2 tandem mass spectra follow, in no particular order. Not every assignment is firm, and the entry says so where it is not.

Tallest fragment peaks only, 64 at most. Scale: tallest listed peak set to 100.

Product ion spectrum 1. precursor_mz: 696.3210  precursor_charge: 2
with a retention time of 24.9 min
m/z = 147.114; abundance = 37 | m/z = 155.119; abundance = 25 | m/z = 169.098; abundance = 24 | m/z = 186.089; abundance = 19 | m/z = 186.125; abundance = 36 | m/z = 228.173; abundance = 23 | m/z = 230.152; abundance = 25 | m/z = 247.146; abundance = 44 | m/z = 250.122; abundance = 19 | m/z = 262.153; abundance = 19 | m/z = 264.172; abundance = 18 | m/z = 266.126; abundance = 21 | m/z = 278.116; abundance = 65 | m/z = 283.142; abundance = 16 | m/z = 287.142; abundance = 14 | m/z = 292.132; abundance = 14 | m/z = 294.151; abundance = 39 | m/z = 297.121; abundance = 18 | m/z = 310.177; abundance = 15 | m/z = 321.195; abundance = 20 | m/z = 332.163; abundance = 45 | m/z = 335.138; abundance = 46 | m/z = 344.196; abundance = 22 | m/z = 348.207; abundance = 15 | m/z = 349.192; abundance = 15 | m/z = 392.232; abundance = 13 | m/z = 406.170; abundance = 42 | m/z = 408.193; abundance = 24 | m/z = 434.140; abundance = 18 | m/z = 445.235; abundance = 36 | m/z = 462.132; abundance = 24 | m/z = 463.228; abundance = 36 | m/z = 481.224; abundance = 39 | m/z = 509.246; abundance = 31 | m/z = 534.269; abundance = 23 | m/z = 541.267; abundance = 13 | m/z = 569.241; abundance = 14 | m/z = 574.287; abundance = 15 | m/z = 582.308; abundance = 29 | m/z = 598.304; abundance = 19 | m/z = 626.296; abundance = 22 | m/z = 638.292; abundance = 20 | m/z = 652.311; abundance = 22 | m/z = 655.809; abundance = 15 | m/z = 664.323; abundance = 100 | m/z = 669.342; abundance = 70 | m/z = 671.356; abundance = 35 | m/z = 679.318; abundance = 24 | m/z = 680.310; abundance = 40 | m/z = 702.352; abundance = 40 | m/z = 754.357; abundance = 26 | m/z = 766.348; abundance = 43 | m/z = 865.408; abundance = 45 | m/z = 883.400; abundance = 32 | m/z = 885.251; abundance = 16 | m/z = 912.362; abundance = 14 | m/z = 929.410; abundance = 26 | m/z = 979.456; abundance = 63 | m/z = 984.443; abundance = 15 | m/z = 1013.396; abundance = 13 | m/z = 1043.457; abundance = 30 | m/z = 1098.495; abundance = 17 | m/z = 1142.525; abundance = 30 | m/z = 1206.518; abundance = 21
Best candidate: K[Carbamidomethyl]YNYGAETNM[Oxidation]K
Estimated confidence: fair, 80%
Also possible: [Carbamidomethyl]-KYNYGAETNM[Oxidation]K - speculative, 10%
Too few site-determining ions to place the modification firmly.
Annotated peaks for the leading candidate:
m/z = 147.114; abundance = 37; ion = y1 | m/z = 155.119; abundance = 25; ion = none | m/z = 169.098; abundance = 24; ion = none | m/z = 186.089; abundance = 19; ion = none | m/z = 186.125; abundance = 36; ion = none | m/z = 228.173; abundance = 23; ion = none | m/z = 230.152; abundance = 25; ion = y2-CH4SO | m/z = 247.146; abundance = 44; ion = none | m/z = 250.122; abundance = 19; ion = none | m/z = 262.153; abundance = 19; ion = none | m/z = 264.172; abundance = 18; ion = none | m/z = 266.126; abundance = 21; ion = none | m/z = 278.116; abundance = 65; ion = none | m/z = 283.142; abundance = 16; ion = none | m/z = 287.142; abundance = 14; ion = none | m/z = 292.132; abundance = 14; ion = internal-YGA | m/z = 294.151; abundance = 39; ion = y2 | m/z = 297.121; abundance = 18; ion = none | m/z = 310.177; abundance = 15; ion = none | m/z = 321.195; abundance = 20; ion = a2 | m/z = 332.163; abundance = 45; ion = b2-NH3 | m/z = 335.138; abundance = 46; ion = internal-NYG | m/z = 344.196; abundance = 22; ion = y3-CH4SO | m/z = 348.207; abundance = 15; ion = none | m/z = 349.192; abundance = 15; ion = b2 | m/z = 392.232; abundance = 13; ion = none | m/z = 406.170; abundance = 42; ion = none | m/z = 408.193; abundance = 24; ion = y3 | m/z = 434.140; abundance = 18; ion = none | m/z = 445.235; abundance = 36; ion = none | m/z = 462.132; abundance = 24; ion = none | m/z = 463.228; abundance = 36; ion = b3 | m/z = 481.224; abundance = 39; ion = none | m/z = 509.246; abundance = 31; ion = y4 | m/z = 534.269; abundance = 23; ion = none | m/z = 541.267; abundance = 13; ion = none | m/z = 569.241; abundance = 14; ion = none | m/z = 574.287; abundance = 15; ion = y5-CH4SO | m/z = 582.308; abundance = 29; ion = none | m/z = 598.304; abundance = 19; ion = a4 | m/z = 626.296; abundance = 22; ion = b4 | m/z = 638.292; abundance = 20; ion = y5 | m/z = 652.311; abundance = 22; ion = none | m/z = 655.809; abundance = 15; ion = none | m/z = 664.323; abundance = 100; ion = precursor-CH4SO++ | m/z = 669.342; abundance = 70; ion = none | m/z = 671.356; abundance = 35; ion = none | m/z = 679.318; abundance = 24; ion = none | m/z = 680.310; abundance = 40; ion = none | m/z = 702.352; abundance = 40; ion = none | m/z = 754.357; abundance = 26; ion = b6 | m/z = 766.348; abundance = 43; ion = y7 | m/z = 865.408; abundance = 45; ion = y8-CH4SO | m/z = 883.400; abundance = 32; ion = b7 | m/z = 885.251; abundance = 16; ion = none | m/z = 912.362; abundance = 14; ion = none | m/z = 929.410; abundance = 26; ion = y8 | m/z = 979.456; abundance = 63; ion = y9-CH4SO | m/z = 984.443; abundance = 15; ion = b8 | m/z = 1013.396; abundance = 13; ion = none | m/z = 1043.457; abundance = 30; ion = y9 | m/z = 1098.495; abundance = 17; ion = b9 | m/z = 1142.525; abundance = 30; ion = y10-CH4SO | m/z = 1206.518; abundance = 21; ion = y10

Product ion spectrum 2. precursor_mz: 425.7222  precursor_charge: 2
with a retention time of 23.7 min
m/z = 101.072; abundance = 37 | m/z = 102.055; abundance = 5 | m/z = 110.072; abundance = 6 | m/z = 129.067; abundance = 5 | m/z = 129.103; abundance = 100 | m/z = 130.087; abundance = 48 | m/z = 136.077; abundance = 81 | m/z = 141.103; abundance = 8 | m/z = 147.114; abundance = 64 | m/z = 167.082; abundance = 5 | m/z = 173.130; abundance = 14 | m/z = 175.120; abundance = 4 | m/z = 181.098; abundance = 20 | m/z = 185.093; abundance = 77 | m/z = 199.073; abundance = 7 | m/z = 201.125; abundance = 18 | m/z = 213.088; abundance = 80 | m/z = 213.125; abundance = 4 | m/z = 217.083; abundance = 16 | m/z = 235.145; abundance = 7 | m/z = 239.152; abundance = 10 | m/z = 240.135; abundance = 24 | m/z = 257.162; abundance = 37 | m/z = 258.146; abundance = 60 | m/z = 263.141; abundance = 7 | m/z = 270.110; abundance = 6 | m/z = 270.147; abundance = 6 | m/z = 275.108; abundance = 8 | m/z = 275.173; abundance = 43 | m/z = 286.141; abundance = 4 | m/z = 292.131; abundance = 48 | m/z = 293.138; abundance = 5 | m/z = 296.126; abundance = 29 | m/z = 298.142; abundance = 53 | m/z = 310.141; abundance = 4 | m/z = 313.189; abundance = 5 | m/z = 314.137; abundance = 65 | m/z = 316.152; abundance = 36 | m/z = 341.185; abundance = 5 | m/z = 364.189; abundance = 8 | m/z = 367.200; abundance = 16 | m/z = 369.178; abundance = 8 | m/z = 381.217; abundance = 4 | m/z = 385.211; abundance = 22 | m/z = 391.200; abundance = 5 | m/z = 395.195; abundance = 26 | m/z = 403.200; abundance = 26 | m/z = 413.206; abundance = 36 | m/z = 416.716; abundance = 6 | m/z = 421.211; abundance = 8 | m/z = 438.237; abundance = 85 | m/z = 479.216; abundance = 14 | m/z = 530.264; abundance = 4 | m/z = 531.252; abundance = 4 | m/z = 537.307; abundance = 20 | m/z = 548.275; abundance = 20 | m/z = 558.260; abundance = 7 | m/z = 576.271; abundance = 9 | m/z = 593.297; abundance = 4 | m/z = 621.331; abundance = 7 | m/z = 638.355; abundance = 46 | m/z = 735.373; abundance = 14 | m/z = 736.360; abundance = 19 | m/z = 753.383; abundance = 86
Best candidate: PDTVYQK
Estimated confidence: firm, 99%
Annotated peaks:
m/z = 101.072; abundance = 37; ion = immonium Q | m/z = 102.055; abundance = 5; ion = none | m/z = 110.072; abundance = 6; ion = none | m/z = 129.067; abundance = 5; ion = none | m/z = 129.103; abundance = 100; ion = y1-H2O | m/z = 130.087; abundance = 48; ion = y1-NH3 | m/z = 136.077; abundance = 81; ion = immonium Y | m/z = 141.103; abundance = 8; ion = none | m/z = 147.114; abundance = 64; ion = y1 | m/z = 167.082; abundance = 5; ion = none | m/z = 173.130; abundance = 14; ion = internal-TV-CO | m/z = 175.120; abundance = 4; ion = none | m/z = 181.098; abundance = 20; ion = none | m/z = 185.093; abundance = 77; ion = a2 | m/z = 199.073; abundance = 7; ion = internal-DT-H2O | m/z = 201.125; abundance = 18; ion = internal-TV | m/z = 213.088; abundance = 80; ion = b2 | m/z = 213.125; abundance = 4; ion = none | m/z = 217.083; abundance = 16; ion = internal-DT | m/z = 235.145; abundance = 7; ion = internal-VY-CO | m/z = 239.152; abundance = 10; ion = none | m/z = 240.135; abundance = 24; ion = none | m/z = 257.162; abundance = 37; ion = y2-H2O | m/z = 258.146; abundance = 60; ion = y2-NH3 | m/z = 263.141; abundance = 7; ion = internal-VY | m/z = 270.110; abundance = 6; ion = none | m/z = 270.147; abundance = 6; ion = none | m/z = 275.108; abundance = 8; ion = none | m/z = 275.173; abundance = 43; ion = y2 | m/z = 286.141; abundance = 4; ion = a3 | m/z = 292.131; abundance = 48; ion = internal-YQ | m/z = 293.138; abundance = 5; ion = none | m/z = 296.126; abundance = 29; ion = b3-H2O | m/z = 298.142; abundance = 53; ion = internal-DTV-H2O | m/z = 310.141; abundance = 4; ion = none | m/z = 313.189; abundance = 5; ion = none | m/z = 314.137; abundance = 65; ion = b3 | m/z = 316.152; abundance = 36; ion = internal-DTV | m/z = 341.185; abundance = 5; ion = none | m/z = 364.189; abundance = 8; ion = internal-TVY | m/z = 367.200; abundance = 16; ion = none | m/z = 369.178; abundance = 8; ion = none | m/z = 381.217; abundance = 4; ion = none | m/z = 385.211; abundance = 22; ion = a4 | m/z = 391.200; abundance = 5; ion = internal-VYQ | m/z = 395.195; abundance = 26; ion = b4-H2O | m/z = 403.200; abundance = 26; ion = none | m/z = 413.206; abundance = 36; ion = b4 | m/z = 416.716; abundance = 6; ion = precursor-H2O++ | m/z = 421.211; abundance = 8; ion = y3-NH3 | m/z = 438.237; abundance = 85; ion = y3 | m/z = 479.216; abundance = 14; ion = internal-DTVY | m/z = 530.264; abundance = 4; ion = none | m/z = 531.252; abundance = 4; ion = none | m/z = 537.307; abundance = 20; ion = y4 | m/z = 548.275; abundance = 20; ion = a5 | m/z = 558.260; abundance = 7; ion = b5-H2O | m/z = 576.271; abundance = 9; ion = b5 | m/z = 593.297; abundance = 4; ion = none | m/z = 621.331; abundance = 7; ion = y5-NH3 | m/z = 638.355; abundance = 46; ion = y5 | m/z = 735.373; abundance = 14; ion = y6-H2O | m/z = 736.360; abundance = 19; ion = y6-NH3 | m/z = 753.383; abundance = 86; ion = y6

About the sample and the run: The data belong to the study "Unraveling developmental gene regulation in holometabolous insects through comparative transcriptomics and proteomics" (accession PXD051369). Material from Bombyx mori was analysed. Sample conditions: material: whole animal; time: egg, freshly laid (white); stage: egg. The digest was prepared with trypsin. Note that the data were acquired on Orbitrap Exploris 480 with HCD fragmentation.